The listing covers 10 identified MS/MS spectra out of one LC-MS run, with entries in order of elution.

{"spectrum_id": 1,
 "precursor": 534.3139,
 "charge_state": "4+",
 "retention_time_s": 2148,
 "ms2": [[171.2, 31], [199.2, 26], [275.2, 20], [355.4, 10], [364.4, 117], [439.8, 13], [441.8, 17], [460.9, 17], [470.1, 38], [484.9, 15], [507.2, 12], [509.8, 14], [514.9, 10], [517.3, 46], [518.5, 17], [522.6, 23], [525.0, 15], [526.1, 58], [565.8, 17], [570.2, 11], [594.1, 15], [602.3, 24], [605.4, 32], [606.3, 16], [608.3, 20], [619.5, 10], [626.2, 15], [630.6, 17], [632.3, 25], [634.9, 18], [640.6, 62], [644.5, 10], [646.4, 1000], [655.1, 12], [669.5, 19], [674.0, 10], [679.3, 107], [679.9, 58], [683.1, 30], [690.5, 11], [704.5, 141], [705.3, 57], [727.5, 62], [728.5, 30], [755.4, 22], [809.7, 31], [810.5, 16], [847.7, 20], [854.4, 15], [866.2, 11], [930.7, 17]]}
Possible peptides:
  VVNQELHKGAPYAPLLEKK: firm, 99%
Annotation:
171.2,a2
199.2,b2
364.4,y6^2
517.3,y4
518.5,y4 isotope
646.4,y17^3
679.3,y18^3
704.5,b13^2
727.5,y6
728.5,y6 isotope
809.7,b15^2
847.7,y15^2

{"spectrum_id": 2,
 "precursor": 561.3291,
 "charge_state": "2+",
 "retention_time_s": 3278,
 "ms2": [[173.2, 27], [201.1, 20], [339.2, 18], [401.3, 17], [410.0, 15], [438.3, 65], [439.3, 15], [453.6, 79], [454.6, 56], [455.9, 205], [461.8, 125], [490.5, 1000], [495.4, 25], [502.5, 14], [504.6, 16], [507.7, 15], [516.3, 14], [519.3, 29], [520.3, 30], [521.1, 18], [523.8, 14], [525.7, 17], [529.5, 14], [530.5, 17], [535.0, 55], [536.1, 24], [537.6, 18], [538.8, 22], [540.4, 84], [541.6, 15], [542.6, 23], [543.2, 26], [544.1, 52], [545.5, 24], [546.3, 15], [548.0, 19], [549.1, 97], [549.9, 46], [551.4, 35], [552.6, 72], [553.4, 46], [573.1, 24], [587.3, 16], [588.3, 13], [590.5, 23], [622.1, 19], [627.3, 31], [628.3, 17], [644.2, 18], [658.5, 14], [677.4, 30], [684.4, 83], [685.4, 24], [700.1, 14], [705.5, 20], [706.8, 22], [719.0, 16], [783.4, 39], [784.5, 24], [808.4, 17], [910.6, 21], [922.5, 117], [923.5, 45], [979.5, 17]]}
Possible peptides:
  AAPVVGYFVAK: firm, 99%
Annotation:
438.3,b5
439.3,b5 isotope
490.5,y9^2
495.4,b6
627.3,y5
628.3,y5 isotope
684.4,y6
685.4,y6 isotope
783.4,y7
784.5,y7 isotope

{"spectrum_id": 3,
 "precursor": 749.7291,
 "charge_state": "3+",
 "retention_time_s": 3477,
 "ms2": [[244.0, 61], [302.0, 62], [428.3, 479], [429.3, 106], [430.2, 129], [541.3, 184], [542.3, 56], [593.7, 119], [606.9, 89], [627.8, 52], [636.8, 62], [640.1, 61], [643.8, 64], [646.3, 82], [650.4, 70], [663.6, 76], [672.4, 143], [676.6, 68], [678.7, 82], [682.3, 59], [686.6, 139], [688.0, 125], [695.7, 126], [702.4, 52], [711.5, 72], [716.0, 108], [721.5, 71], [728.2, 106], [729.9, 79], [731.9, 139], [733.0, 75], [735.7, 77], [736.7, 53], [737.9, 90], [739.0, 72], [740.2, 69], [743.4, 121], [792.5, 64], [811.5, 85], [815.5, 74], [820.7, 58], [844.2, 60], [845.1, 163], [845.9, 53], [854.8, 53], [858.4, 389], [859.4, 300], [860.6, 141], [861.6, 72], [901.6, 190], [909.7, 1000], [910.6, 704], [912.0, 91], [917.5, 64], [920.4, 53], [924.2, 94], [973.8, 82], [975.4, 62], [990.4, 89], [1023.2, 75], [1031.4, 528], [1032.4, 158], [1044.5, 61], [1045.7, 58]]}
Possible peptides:
  SVDQPVQTGYKSVDAMIPVGR: firm, 99%
Annotation:
302.0,b3
428.3,y4
429.3,y4 isotope
430.2,b4
541.3,y5
542.3,y5 isotope
606.9,y17^3
646.3,b12^2
672.4,y6
688.0,y19^3 or y13-H2O^2
695.7,b13^2
743.4,y7
811.5,y15^2
845.1,b16-H2O^2
858.4,y8
901.6,b17-H2O^2
909.7,y17^2
973.8,y18^2
1031.4,y19^2
1044.5,y10

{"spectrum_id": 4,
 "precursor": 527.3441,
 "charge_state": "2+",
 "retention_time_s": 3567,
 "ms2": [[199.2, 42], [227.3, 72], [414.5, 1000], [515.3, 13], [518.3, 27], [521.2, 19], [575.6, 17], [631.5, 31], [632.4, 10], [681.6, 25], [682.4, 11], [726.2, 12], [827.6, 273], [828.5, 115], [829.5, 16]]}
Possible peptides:
  ILPVITIER: good, 90%
Annotation:
199.2,a2
227.3,b2
414.5,y7^2
631.5,y5
632.4,y5 isotope
827.6,y7
828.5,y7 isotope

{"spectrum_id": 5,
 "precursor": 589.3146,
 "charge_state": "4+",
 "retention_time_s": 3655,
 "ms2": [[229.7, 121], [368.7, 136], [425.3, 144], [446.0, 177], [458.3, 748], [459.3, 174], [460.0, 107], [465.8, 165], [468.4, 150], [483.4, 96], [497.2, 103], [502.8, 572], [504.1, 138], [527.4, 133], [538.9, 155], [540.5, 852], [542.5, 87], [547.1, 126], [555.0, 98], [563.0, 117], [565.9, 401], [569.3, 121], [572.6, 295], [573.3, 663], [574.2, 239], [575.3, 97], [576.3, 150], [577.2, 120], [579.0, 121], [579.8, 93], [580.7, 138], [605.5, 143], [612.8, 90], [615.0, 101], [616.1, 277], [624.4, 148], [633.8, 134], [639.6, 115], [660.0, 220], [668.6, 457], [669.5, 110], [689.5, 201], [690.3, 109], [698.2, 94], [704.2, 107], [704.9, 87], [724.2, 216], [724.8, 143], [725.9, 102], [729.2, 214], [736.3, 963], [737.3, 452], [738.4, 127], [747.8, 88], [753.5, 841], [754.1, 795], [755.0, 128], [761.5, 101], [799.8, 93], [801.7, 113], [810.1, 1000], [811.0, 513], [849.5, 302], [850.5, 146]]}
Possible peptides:
  AVPAHFLHSVGNFQLYDPVSR: firm, 99%
Annotation:
368.7,b7^2 or y6^2
458.3,y4
459.3,y4 isotope
502.8,b14^3
540.5,y14^3 or b15^3
573.3,y5
574.2,y5 isotope
616.1,b12^2
736.3,y6
737.3,y6 isotope
753.5,b14^2
810.1,b15^2 or y14^2
849.5,y7
850.5,y7 isotope

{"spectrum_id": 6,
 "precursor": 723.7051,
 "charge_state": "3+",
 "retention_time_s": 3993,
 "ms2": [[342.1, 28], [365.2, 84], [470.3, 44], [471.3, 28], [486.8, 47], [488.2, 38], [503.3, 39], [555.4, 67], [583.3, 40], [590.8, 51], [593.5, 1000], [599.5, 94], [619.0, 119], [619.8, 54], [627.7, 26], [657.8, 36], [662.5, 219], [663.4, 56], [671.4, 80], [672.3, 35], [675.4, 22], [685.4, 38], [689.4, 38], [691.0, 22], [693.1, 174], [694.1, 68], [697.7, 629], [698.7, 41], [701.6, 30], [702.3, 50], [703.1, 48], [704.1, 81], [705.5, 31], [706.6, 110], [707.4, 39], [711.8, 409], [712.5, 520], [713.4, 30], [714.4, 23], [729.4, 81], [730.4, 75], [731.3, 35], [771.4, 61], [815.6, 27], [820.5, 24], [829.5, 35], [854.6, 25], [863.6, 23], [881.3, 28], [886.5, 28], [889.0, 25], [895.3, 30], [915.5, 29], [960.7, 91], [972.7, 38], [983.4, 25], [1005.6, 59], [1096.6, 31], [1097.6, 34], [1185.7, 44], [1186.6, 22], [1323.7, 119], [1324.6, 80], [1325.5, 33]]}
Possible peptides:
  AAGYTNIEYLTGSVPEDQLK: good, 90%
Annotation:
365.2,y6^2
503.3,y4
593.5,y11^2
599.5,b11^2
619.0,b12-H2O^2
662.5,b13-H2O^2
671.4,b13^2
675.4,y12^2
711.8,b14-H2O^2
729.4,y6
820.5,b8
915.5,y8
972.7,y9
983.4,b9
1096.6,b10
1323.7,b13-H2O
1324.6,b13-H2O isotope

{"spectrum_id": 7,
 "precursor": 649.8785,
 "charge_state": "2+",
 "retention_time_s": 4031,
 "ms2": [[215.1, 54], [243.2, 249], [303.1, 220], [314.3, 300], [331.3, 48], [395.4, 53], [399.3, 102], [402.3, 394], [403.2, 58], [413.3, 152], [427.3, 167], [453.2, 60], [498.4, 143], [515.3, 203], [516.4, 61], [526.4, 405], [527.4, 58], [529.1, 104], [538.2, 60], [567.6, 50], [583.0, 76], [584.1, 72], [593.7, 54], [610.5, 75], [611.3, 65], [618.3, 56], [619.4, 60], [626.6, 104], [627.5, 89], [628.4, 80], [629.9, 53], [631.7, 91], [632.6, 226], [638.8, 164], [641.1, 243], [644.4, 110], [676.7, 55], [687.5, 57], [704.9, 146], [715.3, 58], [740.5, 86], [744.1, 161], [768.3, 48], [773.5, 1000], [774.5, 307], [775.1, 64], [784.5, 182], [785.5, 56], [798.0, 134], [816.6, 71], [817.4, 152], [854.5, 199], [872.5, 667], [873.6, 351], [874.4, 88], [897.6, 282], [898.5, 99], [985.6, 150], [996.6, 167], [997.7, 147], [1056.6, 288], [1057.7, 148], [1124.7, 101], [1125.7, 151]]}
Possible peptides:
  LEALVEELVQR: firm, 99%
Annotation:
215.1,a2
243.2,b2
303.1,y2
314.3,b3
399.3,a4
402.3,y3
403.2,y3 isotope
427.3,b4
498.4,y4-NH3 or a5
515.3,y4
516.4,y4 isotope
526.4,b5
527.4,b5 isotope
529.1,y9^2
641.1,prec-H2O^2
644.4,y5
773.5,y6
774.5,y6 isotope
784.5,b7
785.5,b7 isotope
872.5,y7
873.6,y7 isotope
897.6,b8
898.5,b8 isotope
985.6,y8
996.6,b9
1056.6,y9
1057.7,y9 isotope
1124.7,b10

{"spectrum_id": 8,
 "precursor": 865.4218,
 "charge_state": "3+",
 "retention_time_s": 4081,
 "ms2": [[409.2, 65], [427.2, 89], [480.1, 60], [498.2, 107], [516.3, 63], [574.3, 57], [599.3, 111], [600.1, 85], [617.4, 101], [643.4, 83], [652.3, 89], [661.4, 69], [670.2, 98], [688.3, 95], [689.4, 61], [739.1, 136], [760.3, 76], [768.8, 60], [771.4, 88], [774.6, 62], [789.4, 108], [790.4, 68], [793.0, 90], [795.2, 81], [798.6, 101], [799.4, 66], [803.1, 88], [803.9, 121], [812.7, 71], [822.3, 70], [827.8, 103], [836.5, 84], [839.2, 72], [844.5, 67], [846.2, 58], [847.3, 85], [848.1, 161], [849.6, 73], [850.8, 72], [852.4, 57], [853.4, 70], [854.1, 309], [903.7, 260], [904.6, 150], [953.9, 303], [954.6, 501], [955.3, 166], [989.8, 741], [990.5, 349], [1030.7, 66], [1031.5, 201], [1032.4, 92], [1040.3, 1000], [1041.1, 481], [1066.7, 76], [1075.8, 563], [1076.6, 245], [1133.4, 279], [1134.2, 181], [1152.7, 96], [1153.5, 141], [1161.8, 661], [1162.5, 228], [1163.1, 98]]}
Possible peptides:
  GGSAGDATATSIEGVFAAGDVADHVYR: firm, 99%
Annotation:
427.2,b6-H2O
498.2,b7-H2O
516.3,b7
574.3,y4
599.3,b8-H2O
617.4,b8
688.3,b9
739.1,y14^2
760.3,y6
771.4,b10-H2O
789.4,b10
790.4,b10 isotope
798.6,y24^3
827.8,y25^3
903.7,y17^2
953.9,y18^2 or b22^2
989.8,y19^2
1031.5,y9
1032.4,y9 isotope
1040.3,y20^2
1066.7,y21-H2O^2
1075.8,y21^2
1133.4,y22^2
1152.7,y23-H2O^2
1161.8,y23^2

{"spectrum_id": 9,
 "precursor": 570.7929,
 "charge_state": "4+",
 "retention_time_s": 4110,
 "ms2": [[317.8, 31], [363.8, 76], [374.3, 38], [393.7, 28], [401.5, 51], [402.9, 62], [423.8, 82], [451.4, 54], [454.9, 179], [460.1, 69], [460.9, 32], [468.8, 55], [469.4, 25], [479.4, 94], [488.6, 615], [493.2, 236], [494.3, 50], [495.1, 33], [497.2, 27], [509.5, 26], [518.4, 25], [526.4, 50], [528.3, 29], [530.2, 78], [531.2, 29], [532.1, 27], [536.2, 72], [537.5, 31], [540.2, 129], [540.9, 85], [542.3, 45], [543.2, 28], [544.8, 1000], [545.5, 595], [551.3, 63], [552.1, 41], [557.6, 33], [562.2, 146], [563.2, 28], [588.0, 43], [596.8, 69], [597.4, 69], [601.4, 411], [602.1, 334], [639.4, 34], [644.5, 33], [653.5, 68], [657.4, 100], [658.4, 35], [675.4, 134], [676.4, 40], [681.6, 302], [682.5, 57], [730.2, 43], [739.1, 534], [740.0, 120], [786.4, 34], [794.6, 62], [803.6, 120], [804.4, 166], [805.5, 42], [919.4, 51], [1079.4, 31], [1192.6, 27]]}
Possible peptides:
  ERFELEDC(+57.02)LIEVLHNAHR: firm, 99%
Annotation:
423.8,y7^2
454.9,y11^3
479.4,y4-H2O or y8-H2O^2
488.6,y8^2
493.2,y12^3
497.2,y4
540.2,b8^2
544.8,y9^2
562.2,b4
563.2,b4 isotope
596.8,b9^2
601.4,y10^2
653.5,b10^2
657.4,b5-H2O or b16^3
675.4,b5
676.4,b5 isotope
681.6,y11^2
739.1,y12^2
786.4,b6-H2O
803.6,y13^2
804.4,b6
805.5,b6 isotope
919.4,b7
1079.4,b8
1192.6,b9

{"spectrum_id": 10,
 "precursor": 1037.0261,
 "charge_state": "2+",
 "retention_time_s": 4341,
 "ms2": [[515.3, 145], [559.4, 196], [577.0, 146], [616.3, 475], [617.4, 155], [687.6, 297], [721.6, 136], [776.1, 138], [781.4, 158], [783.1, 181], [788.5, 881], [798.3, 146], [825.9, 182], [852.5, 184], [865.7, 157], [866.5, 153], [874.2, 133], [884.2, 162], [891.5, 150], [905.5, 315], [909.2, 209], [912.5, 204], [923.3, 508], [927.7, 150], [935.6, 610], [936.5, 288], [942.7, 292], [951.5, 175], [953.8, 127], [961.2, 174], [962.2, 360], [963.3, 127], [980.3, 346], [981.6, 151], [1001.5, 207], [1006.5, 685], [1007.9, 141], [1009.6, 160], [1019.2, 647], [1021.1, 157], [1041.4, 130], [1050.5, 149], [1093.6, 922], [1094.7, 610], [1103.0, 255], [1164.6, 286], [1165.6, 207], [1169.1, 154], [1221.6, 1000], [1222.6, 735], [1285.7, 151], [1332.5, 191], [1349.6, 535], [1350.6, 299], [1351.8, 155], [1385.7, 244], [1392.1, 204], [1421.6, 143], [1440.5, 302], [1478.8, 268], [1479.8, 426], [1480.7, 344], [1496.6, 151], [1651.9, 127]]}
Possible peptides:
  TSFSTAEQGASAFTAGLEGLK: firm, 99%
Annotation:
559.4,y5
616.3,y6
617.4,y6 isotope
687.6,y7
788.5,y8
825.9,y17^2
852.5,b8
891.5,b9-H2O
909.2,b9
935.6,y9
936.5,y9 isotope
980.3,b10
1006.5,y10
1050.5,b11-NH3
1093.6,y11
1094.7,y11 isotope
1164.6,y12
1165.6,y12 isotope
1221.6,y13
1222.6,y13 isotope
1285.7,b13
1349.6,y14
1350.6,y14 isotope
1478.8,y15
1496.6,b16-H2O

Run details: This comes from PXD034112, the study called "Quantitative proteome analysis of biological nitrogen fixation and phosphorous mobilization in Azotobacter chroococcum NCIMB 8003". Conditions of this sample: organism: Azotobacter chroococcum; strain: NCIMB 8003; material: cells. Protease used: trypsin. The fragmentation method was CID, and the measurements were made on Orbitrap Fusion. MS2 resolution: low (0.5 m/z tolerance).